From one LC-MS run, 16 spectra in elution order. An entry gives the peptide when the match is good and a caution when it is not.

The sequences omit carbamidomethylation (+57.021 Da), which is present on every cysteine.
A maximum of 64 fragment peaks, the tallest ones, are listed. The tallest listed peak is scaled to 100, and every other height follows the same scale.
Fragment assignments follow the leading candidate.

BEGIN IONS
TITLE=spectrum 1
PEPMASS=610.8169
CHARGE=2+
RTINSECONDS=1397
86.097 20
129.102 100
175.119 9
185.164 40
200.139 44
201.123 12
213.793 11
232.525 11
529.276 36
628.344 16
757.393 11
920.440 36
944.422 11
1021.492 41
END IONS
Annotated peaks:
- 175.119: y1 +R
- 529.276: y5
- 628.344: y6 +V
- 757.393: y7 +E
- 920.440: y8 +Y
- 1021.492: y9 +T
- 200.139: b2 +AK
Leading candidate: AKTYEVPEAGR (very high)
Monoisotopic mass: 1219.6197 Da | Backbone bonds with an ion: 6 of 10 | Source protein: DNA gyrase subunit A (gyrA, A0ACD4B600)

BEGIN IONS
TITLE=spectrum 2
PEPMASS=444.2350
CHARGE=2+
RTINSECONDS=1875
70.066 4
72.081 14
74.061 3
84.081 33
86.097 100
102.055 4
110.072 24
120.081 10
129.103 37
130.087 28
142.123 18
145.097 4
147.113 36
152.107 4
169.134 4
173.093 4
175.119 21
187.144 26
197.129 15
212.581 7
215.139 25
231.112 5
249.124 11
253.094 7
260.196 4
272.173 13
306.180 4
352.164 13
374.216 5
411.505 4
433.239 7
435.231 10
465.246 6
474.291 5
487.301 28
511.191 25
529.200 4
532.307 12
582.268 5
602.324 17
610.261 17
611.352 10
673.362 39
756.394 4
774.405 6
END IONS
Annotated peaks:
- 147.113: y1 +K
- 260.196: y2 +L
- 474.291: y4 +DV
- 611.352: y5 +H
- 306.180: y5 2+
- 529.200: b4
- 129.103: y1-H2O
- 130.087: y1-NH3
- 511.191: b4-H2O
- 610.261: b5-H2O
- 102.055: a1
- 249.124: a2
- 435.231: parent-H2O 2+
- 253.094: int. HD
- 352.164: int. HDV
- 465.246: int. HDVL
- 72.081: imm(V)
- 84.081: imm(K-NH3)
- 86.097: imm(L/I)
- 110.072: imm(H)
- 120.081: imm(F)
Leading candidate: EFHDVLK (high)
Monoisotopic mass: 886.4549 Da | Backbone bonds with an ion: 5 of 6

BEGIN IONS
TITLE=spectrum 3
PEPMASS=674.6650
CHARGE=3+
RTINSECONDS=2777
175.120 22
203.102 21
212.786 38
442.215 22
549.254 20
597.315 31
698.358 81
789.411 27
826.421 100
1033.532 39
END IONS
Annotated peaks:
- 175.120: y1 +R
- 597.315: y4 +FFQ
- 698.358: y5 +T
- 826.421: y6 +Q
- 203.102: b2 +TT
- 549.254: b9 2+
Leading candidate: TTQERHETNVQTFFQR (high)
Monoisotopic mass: 2020.9715 Da | Backbone bonds with an ion: 6 of 15 | Source protein: Methionine--tRNA ligase (metG, A0AAJ5V8S7)

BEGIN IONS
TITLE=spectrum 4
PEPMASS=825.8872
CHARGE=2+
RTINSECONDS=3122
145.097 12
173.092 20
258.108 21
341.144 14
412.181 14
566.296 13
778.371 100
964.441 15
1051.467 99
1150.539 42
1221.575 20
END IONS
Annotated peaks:
- 566.296: y4
- 778.371: y6 +PD
- 964.441: y8 +AD
- 1051.467: y9 +S
- 1150.539: y10 +V
- 1221.575: y11 +A
- 173.092: b2 +TA
- 341.144: b4-H2O
- 412.181: b5-H2O
- 145.097: a2
- 258.108: int. AAD
Leading candidate: TAADAAVSADPDVEYR (high)
Monoisotopic mass: 1649.7533 Da | Backbone bonds with an ion: 7 of 15 | Source protein: Glycosyltransferase (F6W70_14285, A0AAD3ZY34)

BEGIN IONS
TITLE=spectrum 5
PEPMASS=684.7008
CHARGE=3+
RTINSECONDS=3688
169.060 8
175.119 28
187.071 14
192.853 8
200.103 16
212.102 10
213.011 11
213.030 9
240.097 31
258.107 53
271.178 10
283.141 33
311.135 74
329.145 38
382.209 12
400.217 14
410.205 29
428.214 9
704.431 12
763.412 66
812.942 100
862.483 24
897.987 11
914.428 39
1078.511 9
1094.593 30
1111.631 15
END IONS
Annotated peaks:
- 175.119: y1 +R
- 1111.631: y10
- 763.412: y14 2+
- 812.942: y15 2+ +V
- 862.483: y16 2+ +V
- 897.987: y17 2+ +A
- 187.071: b2 +EG
- 258.107: b3 +A
- 329.145: b4 +A
- 428.214: b5 +V
- 1094.593: y10-NH3
- 169.060: b2-H2O
- 240.097: b3-H2O
- 311.135: b4-H2O
- 410.205: b5-H2O
- 400.217: a5
- 200.103: int. AQ
Leading candidate: EGAAVVSAQQPAEAAEVLRR (high)
Monoisotopic mass: 2051.0760 Da | Backbone bonds with an ion: 7 of 19

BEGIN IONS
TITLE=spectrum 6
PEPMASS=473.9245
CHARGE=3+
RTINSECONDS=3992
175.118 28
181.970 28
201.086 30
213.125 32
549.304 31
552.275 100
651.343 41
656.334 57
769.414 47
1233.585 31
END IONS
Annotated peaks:
- 175.118: y1 +R
- 552.275: y4 +TFE
- 651.343: y5 +V
- 656.334: b6
- 769.414: b7 +L
- 201.086: int. EA
Leading candidate: RLEAEGLVTFER (high)
Monoisotopic mass: 1418.7518 Da | Backbone bonds with an ion: 4 of 11

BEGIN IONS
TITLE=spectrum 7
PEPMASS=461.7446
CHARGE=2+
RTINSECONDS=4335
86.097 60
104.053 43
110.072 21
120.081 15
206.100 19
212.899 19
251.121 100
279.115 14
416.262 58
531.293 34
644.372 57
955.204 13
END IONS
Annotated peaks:
- 416.262: y4
- 531.293: y5 +D
- 644.372: y6 +L
- 279.115: b2 +MF
- 251.121: a2
- 86.097: imm(L/I)
- 104.053: imm(M)
- 120.081: imm(F)
Leading candidate: MFLDAGIR (high)
Monoisotopic mass: 921.4742 Da | Backbone bonds with an ion: 3 of 7 | Source protein: UDP-N-acetylmuramate--L-alanine ligase (murC, A0AAD3X627)

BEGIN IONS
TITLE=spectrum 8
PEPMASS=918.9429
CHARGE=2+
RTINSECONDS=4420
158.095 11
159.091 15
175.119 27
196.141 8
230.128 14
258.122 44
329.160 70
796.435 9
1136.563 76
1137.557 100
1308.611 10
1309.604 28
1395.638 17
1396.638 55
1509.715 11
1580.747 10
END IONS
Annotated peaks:
- 175.119: y1 +R
- 1136.563: y9
- 1308.611: y11 +GD
- 1395.638: y12 +S
- 258.122: b2 +WA
- 329.160: b3 +A
- 158.095: y1-NH3
- 230.128: a2
- 159.091: imm(W)
- 1137.557: y9 isotope
Leading candidate: WAALSGDPEDIYKTDR (high)
Monoisotopic mass: 1835.8690 Da | Backbone bonds with an ion: 6 of 15 | Source protein: Urocanate hydratase (hutU, A0AAJ6ANV2)

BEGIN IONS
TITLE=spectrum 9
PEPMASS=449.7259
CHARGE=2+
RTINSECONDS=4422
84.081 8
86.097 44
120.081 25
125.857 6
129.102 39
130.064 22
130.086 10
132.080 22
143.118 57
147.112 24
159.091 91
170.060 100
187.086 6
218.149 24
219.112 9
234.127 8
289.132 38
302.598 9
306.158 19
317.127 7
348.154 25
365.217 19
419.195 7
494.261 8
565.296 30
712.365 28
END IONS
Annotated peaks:
- 147.112: y1 +K
- 218.149: y2 +A
- 365.217: y3 +F
- 494.261: y4 +E
- 565.296: y5 +A
- 712.365: y6 +F
- 129.102: y1-H2O
- 130.086: y1-NH3
- 306.158: a2
- 219.112: int. FA
- 348.154: int. FAE
- 84.081: imm(K-NH3)
- 120.081: imm(F)
- 159.091: imm(W)
Leading candidate: WFAEFAK (very high)
Monoisotopic mass: 897.4385 Da | Backbone bonds with an ion: 6 of 6

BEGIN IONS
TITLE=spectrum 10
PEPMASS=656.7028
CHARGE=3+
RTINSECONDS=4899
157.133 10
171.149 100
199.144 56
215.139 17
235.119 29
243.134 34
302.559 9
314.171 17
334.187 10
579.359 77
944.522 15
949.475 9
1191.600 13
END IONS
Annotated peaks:
- 579.359: y5
- 944.522: y8 +HLD
- 199.144: b2 +VV
- 171.149: a2
- 215.139: int. LE-CO
- 235.119: int. PH
- 243.134: int. LE
- 314.171: int. LEA
- 334.187: int. PHV
Leading candidate: VVLEAIADNVHLDPHVVK (low)

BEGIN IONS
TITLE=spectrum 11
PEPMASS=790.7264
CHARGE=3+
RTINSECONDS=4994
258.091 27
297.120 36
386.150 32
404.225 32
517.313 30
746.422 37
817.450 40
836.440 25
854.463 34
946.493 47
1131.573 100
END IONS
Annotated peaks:
- 404.225: y4
- 517.313: y5 +I
- 746.422: y7 +TQ
- 817.450: y8 +A
- 946.493: y9 +E
- 1131.573: y11 +GQ
- 854.463: b8
- 297.120: b3-NH3
- 836.440: b8-H2O
- 258.091: int. PC
- 386.150: int. PCQ
Leading candidate: QGQLGLWAPCQGQEATQIGTAR (high)
Monoisotopic mass: 2369.1546 Da | Backbone bonds with an ion: 7 of 21

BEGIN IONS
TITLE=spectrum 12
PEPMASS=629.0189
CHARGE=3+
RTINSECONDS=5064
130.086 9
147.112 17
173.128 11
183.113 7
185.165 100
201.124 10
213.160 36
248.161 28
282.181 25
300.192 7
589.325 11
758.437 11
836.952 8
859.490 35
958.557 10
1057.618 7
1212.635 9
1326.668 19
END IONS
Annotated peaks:
- 147.112: y1 +K
- 248.161: y2 +T
- 589.325: y6
- 836.952: y15 2+
- 213.160: b2 +VL
- 130.086: y1-NH3
- 185.165: a2
- 173.128: int. VT-CO
- 183.113: int. VT-H2O
- 201.124: int. VT
Leading candidate: VLLENLLRTEDGANVTK (high)
Monoisotopic mass: 1884.0316 Da | Backbone bonds with an ion: 4 of 16

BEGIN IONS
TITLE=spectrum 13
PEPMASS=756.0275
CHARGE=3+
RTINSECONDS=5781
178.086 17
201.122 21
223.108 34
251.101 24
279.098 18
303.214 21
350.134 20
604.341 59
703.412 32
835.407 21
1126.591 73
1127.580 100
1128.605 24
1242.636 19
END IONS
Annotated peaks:
- 303.214: y2 +RK
- 604.341: y5 +VSD
- 703.412: y6 +V
- 1126.591: y9 +PYY
- 251.101: b2 +YS
- 223.108: a2
- 201.122: int. SI
Leading candidate: YSIDIDNGFDPYYVVSDRK (high)
Monoisotopic mass: 2265.0590 Da | Backbone bonds with an ion: 5 of 18

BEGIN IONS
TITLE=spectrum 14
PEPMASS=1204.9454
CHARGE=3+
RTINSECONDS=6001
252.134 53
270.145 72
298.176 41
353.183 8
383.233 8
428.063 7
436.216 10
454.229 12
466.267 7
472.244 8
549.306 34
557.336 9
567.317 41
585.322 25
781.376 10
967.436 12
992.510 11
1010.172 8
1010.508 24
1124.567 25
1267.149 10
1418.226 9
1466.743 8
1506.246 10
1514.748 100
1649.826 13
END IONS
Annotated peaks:
- 992.510: y10
- 1124.567: y23 2+
- 1514.748: y31 2+
- 585.322: b6
- 353.183: y7-H2O 2+
- 1506.246: y31-NH3 2+
- 298.176: b3-H2O
- 466.267: b5-H2O
- 567.317: b6-H2O
- 252.134: int. PAT-H2O
- 270.145: int. PAT
Leading candidate: TTLPATPPATEGIDADEANLSALASGRPATVSASGFR (low)

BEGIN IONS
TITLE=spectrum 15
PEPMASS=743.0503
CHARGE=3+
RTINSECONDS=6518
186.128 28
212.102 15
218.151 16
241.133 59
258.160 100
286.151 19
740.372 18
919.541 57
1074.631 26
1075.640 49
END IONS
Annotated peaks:
- 218.151: y2 +AK
- 740.372: y6
- 286.151: b2 +WV
- 258.160: a2
Leading candidate: WVPTGADQSLYLRPFMFAK (low)

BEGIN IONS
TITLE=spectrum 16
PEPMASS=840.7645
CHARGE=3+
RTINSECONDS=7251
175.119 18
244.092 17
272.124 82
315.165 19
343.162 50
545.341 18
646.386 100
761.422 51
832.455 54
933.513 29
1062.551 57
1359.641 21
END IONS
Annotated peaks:
- 175.119: y1 +R
- 1062.551: y10
- 272.124: b3 +GDV
- 343.162: b4 +A
- 761.422: y14-H2O 2+
- 315.165: a4
Leading candidate: GDVAITAHESALHRPMGAM[Oxidation]ISALR (very low); else GDVAITAHESALHRPM[Oxidation]GAMISALR (very low)

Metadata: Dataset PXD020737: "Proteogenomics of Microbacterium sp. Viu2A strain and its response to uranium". The analysed material came from Microbacterium sp. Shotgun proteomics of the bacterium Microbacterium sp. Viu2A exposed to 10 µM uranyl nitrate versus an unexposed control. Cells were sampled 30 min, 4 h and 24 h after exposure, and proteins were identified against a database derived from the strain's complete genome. Sample conditions: strain: Viu2A. The proteins had been digested by trypsin. Instrument used: Q Exactive HF.